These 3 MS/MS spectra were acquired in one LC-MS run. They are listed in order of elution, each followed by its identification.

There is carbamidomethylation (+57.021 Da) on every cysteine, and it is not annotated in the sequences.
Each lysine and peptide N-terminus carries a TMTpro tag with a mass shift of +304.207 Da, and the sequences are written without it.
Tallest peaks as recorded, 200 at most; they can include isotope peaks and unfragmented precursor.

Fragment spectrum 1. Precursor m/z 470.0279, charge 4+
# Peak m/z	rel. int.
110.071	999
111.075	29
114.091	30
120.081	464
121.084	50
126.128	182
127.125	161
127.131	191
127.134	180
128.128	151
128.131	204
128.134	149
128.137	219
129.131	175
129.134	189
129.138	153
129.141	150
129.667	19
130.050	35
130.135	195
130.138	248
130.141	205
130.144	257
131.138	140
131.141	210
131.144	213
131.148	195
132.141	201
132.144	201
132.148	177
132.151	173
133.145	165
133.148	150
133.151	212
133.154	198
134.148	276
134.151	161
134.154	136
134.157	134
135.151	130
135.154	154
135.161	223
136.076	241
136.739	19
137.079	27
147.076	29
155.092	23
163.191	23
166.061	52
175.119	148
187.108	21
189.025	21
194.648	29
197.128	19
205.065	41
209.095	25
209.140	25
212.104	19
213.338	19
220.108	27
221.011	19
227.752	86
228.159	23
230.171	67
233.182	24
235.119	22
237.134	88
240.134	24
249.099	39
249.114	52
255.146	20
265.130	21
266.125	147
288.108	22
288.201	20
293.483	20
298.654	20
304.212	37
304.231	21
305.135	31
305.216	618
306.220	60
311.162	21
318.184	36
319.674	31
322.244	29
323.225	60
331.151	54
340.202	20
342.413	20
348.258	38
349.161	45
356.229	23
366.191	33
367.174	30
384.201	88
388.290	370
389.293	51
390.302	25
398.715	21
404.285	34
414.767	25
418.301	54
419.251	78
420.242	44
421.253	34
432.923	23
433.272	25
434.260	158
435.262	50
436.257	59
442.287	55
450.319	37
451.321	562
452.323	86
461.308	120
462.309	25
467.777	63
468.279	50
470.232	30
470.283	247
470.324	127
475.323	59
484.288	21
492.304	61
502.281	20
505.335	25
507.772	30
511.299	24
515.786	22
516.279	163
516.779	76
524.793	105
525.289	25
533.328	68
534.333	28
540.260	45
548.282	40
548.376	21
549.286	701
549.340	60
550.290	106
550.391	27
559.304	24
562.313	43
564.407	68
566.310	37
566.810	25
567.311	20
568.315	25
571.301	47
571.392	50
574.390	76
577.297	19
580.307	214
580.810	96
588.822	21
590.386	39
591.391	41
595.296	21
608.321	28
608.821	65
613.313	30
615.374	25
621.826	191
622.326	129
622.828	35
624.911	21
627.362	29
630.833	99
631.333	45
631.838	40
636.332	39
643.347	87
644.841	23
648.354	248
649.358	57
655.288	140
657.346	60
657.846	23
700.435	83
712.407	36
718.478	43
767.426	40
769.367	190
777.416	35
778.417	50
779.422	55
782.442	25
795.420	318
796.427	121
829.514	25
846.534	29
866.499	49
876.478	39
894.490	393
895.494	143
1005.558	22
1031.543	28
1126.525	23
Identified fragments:
- y1 +K, 451.321
- y2 +I, 564.407
- y4 +T[Dehydrated]A, 718.478
- y5 +Q, 846.534
- y6(2+) +H, 492.304
- y8(2+) +FV, 615.374
- b1 +E, 434.260
- b2 +D, 549.286
- b3 +V, 648.354
- b4 +F, 795.420
- b5 +V, 894.490
- b6 +H, 1031.543
- b6(2+), 516.279
- b7(2+) +Q, 580.307
- b8(2+) +T[Dehydrated], 621.826
- b9(2+) +A, 657.346
- y5-17, 829.514
- y5-18(2+), 414.767
- y7-17(2+), 533.328
- b4-18, 777.416
- b5-18, 876.478
- b7-18(2+), 571.301
- b8-17(2+), 613.313
- a4, 767.426
- a5, 866.499
- internal VH-28, 209.140
- internal QT[Dehydrated], 212.104
- internal VH, 237.134
- internal HQ, 266.125
- internal HQT[Dehydrated]-18, 331.151
- internal HQT[Dehydrated], 349.161
- internal FVH, 384.201
- imm(H), 110.071
- imm(F), 120.081
- cleaved tag, 305.216
- reporter, 126.128
- reporter, 127.125
- reporter, 127.131
- reporter, 127.134
- reporter, 128.128
- reporter, 128.131
- reporter, 128.134
- reporter, 128.137
- reporter, 129.131
- reporter, 129.134
- reporter, 129.138
- reporter, 129.141
- reporter, 130.135
- reporter, 130.138
- reporter, 130.141
- reporter, 130.144
- reporter, 131.138
- reporter, 131.141
- reporter, 131.144
- reporter, 131.148
- reporter, 132.141
- reporter, 132.144
- reporter, 132.148
- reporter, 132.151
- reporter, 133.145
- reporter, 133.148
- reporter, 133.151
- reporter, 133.154
- reporter, 134.148
- reporter, 134.151
- reporter, 134.154
- reporter, 134.157
- reporter, 135.151
- reporter, 135.154
- reporter, 135.161
- imm(H)+i, 111.075
- imm(F)+i, 121.084
- cleaved tag+i, 306.220
- b1+i, 435.262
- y1+i, 452.323
- b6(2+)+i, 516.779
- b2+i, 550.290
- b7(2+)+i, 580.810
- b8(2+)+i, 622.326
- b8(2+)+2i, 622.828
- b3+i, 649.358
- b9(2+)+i, 657.846
- b4+i, 796.427
- b5+i, 895.494
Peptide call: EDVFVHQT[Dehydrated]AIK (confidence 0.90)
Calculated monoisotopic mass: 1876.0704 Da | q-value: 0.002

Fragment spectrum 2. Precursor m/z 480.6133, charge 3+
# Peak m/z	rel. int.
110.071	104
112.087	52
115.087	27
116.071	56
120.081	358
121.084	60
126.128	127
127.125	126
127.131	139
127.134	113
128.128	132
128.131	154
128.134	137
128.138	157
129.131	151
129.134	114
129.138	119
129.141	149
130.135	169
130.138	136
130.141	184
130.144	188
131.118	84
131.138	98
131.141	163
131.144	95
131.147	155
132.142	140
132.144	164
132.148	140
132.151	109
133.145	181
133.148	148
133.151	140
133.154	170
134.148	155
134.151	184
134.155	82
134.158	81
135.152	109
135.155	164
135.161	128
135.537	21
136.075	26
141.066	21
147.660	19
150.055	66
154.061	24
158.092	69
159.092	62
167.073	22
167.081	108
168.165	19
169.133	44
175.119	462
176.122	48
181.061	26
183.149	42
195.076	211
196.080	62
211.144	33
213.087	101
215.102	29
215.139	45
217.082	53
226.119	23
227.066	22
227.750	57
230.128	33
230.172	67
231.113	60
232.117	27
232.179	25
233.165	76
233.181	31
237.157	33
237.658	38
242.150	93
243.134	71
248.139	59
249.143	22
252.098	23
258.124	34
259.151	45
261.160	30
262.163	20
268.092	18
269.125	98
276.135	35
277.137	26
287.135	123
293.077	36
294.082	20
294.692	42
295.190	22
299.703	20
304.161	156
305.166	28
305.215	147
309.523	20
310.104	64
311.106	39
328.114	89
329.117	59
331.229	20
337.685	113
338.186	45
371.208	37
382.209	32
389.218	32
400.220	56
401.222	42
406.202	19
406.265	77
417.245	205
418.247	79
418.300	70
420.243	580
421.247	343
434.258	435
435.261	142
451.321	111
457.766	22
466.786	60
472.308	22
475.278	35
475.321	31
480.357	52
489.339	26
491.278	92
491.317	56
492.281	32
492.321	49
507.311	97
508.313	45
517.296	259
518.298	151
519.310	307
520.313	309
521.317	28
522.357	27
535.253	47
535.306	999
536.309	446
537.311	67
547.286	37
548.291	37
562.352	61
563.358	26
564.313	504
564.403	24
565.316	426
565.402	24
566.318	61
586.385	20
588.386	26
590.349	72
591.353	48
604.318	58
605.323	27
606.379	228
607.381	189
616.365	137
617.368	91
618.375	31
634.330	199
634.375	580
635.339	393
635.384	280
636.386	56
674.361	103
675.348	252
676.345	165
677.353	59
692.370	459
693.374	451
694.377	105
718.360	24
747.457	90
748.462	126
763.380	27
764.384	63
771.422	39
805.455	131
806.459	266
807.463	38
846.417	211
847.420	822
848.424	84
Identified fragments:
- y1 +R, 175.119
- y2 +E, 304.161
- y3 +L, 417.245
- y4 +F, 564.313
- y5 +Q, 692.370
- y6 +I, 805.455
- b1 +E, 434.258
- b2 +T, 535.306
- b3 +V, 634.375
- b4 +I, 747.457
- y1-17, 158.092
- y2-17, 287.135
- y3-17, 400.220
- y4-17, 547.286
- y5-18, 674.361
- y5-17, 675.348
- y5-18(2+), 337.685
- b2-18, 517.296
- b3-18, 616.365
- a1, 406.265
- a2, 507.311
- a3, 606.379
- internal LE-28, 215.139
- internal FL-28, 233.165
- internal IQ, 242.150
- internal LE, 243.134
- internal QF-28, 248.139
- internal FL, 261.160
- internal QF, 276.135
- internal IQF, 389.218
- imm(R-17), 112.087
- imm(F), 120.081
- cleaved tag, 305.215
- reporter, 126.128
- reporter, 127.125
- reporter, 127.131
- reporter, 127.134
- reporter, 128.128
- reporter, 128.131
- reporter, 128.134
- reporter, 128.138
- reporter, 129.131
- reporter, 129.134
- reporter, 129.138
- reporter, 129.141
- reporter, 130.135
- reporter, 130.138
- reporter, 130.141
- reporter, 130.144
- reporter, 131.138
- reporter, 131.141
- reporter, 131.144
- reporter, 131.147
- reporter, 132.142
- reporter, 132.144
- reporter, 132.148
- reporter, 132.151
- reporter, 133.145
- reporter, 133.148
- reporter, 133.151
- reporter, 133.154
- reporter, 134.148
- reporter, 134.151
- reporter, 134.155
- reporter, 134.158
- reporter, 135.152
- reporter, 135.155
- reporter, 135.161
- imm(F)+i, 121.084
- y1+i, 176.122
- internal QF-28+i, 249.143
- y2+i, 305.166
- y5-18(2+)+i, 338.186
- y3+i, 418.247
- b1+i, 435.261
- a2+i, 508.313
- b2-18+i, 518.298
- b2+i, 536.309
- b2+2i, 537.311
- y4-17+i, 548.291
- y4+i, 565.316
- y4+2i, 566.318
- a3+i, 607.381
- b3-18+i, 617.368
- b3-18+2i, 618.375
- b3+i, 635.384
- b3+2i, 636.386
- y5-17+i, 676.345
- y5-17+2i, 677.353
- y5+i, 693.374
- y5+2i, 694.377
- b4+i, 748.462
- y6+i, 806.459
- y6+2i, 807.463
Peptide call: ETVIQFLER selected as M+1 (confidence 0.99)
Calculated monoisotopic mass: 1437.8152 Da | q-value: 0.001 | From protein: Nucleolar pre-ribosomal-associated protein 1 (URB1, O60287)

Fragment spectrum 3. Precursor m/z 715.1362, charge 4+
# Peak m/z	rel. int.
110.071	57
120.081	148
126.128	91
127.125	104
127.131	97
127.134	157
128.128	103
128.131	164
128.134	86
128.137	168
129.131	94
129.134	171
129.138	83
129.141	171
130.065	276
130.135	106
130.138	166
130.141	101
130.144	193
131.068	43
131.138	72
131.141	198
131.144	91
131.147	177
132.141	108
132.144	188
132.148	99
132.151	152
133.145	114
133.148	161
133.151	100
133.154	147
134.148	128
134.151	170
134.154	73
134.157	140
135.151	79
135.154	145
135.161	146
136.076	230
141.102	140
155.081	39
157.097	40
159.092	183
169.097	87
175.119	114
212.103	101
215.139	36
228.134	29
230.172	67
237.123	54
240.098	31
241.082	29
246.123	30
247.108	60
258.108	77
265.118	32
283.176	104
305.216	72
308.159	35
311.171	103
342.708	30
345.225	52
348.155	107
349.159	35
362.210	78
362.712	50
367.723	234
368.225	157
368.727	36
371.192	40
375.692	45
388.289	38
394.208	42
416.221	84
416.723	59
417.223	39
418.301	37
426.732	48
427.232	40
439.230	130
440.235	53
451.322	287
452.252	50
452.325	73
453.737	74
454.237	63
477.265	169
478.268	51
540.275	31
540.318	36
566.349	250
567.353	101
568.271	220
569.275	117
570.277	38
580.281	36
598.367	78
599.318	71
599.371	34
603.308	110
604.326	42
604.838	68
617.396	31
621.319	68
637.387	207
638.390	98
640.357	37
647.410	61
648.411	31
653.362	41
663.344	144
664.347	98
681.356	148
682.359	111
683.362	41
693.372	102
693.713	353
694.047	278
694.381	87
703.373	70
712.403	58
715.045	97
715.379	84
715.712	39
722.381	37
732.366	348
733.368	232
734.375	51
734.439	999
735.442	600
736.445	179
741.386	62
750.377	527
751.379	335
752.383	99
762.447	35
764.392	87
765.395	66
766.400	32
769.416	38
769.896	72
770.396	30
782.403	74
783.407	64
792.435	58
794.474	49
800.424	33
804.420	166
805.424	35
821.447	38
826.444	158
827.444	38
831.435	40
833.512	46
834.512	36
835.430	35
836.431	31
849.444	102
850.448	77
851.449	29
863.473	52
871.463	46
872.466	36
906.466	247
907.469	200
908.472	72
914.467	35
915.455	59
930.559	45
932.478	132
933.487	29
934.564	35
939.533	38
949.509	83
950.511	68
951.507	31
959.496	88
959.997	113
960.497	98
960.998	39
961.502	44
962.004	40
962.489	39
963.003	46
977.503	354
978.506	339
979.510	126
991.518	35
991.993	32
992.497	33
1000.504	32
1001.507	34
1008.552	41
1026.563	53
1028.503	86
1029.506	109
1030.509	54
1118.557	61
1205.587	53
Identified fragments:
- y1 +K, 451.322
- y2 +D, 566.349
- y3 +A, 637.387
- y4 +P, 734.439
- y4(2+), 367.723
- y5 +V, 833.512
- y6 +T, 934.564
- b2 +GD, 477.265
- b3 +W, 663.344
- b4 +S, 750.377
- b5 +V, 849.444
- b6 +G, 906.466
- b7 +A, 977.503
- b4-18, 732.366
- b5-18, 831.435
- b7-18, 959.496
- a4, 722.381
- a5, 821.447
- a7, 949.509
- internal AP-28, 141.102
- internal PG, 155.081
- internal VG, 157.097
- internal AP, 169.097
- internal PGG, 212.103
- internal IT, 215.139
- internal VQ, 228.134
- internal TY-28, 237.123
- internal QE-18, 240.098
- internal TY-18, 247.108
- internal QE, 258.108
- internal TY, 265.118
- internal PGGV, 311.171
- internal QEI, 371.192
- internal PGGVQ, 439.230
- internal PGGVQE, 568.271
- imm(Y), 136.076
- imm(W), 159.092
- cleaved tag, 305.216
- reporter, 126.128
- reporter, 127.125
- reporter, 127.131
- reporter, 127.134
- reporter, 128.128
- reporter, 128.131
- reporter, 128.134
- reporter, 128.137
- reporter, 129.131
- reporter, 129.134
- reporter, 129.138
- reporter, 129.141
- reporter, 130.135
- reporter, 130.138
- reporter, 130.141
- reporter, 130.144
- reporter, 131.138
- reporter, 131.141
- reporter, 131.144
- reporter, 131.147
- reporter, 132.141
- reporter, 132.144
- reporter, 132.148
- reporter, 132.151
- reporter, 133.145
- reporter, 133.148
- reporter, 133.151
- reporter, 133.154
- reporter, 134.148
- reporter, 134.151
- reporter, 134.154
- reporter, 134.157
- reporter, 135.151
- reporter, 135.154
- reporter, 135.161
- y4(2+)+i, 368.225
- y4(2+)+2i, 368.727
- internal PGGVQ+i, 440.235
- y1+i, 452.325
- b2+i, 478.268
- y2+i, 567.353
- internal PGGVQE+i, 569.275
- internal PGGVQE+2i, 570.277
- y3+i, 638.390
- b3+i, 664.347
- b4-18+i, 733.368
- b4-18+2i, 734.375
- y4+i, 735.442
- y4+2i, 736.445
- b4+i, 751.379
- b4+2i, 752.383
- y5+i, 834.512
- b5+i, 850.448
- b5+2i, 851.449
- b6+i, 907.469
- b6+2i, 908.472
- a7+i, 950.511
- a7+2i, 951.507
- b7-18+i, 960.497
- b7-18+2i, 961.502
- b7+i, 978.506
- b7+2i, 979.510
Peptide call: GDWSVGAPGGVQEITYTVPADK selected as M+2 (confidence 0.98)
Calculated monoisotopic mass: 2854.4998 Da | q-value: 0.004 | From protein: Far upstream element-binding protein 3 (FUBP3, Q96I24)

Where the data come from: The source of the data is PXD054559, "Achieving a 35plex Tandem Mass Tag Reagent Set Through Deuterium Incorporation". Organism(s): Homo sapiens. Peptides were generated by digestion with trypsin. Tandem mass spectra were obtained by HCD.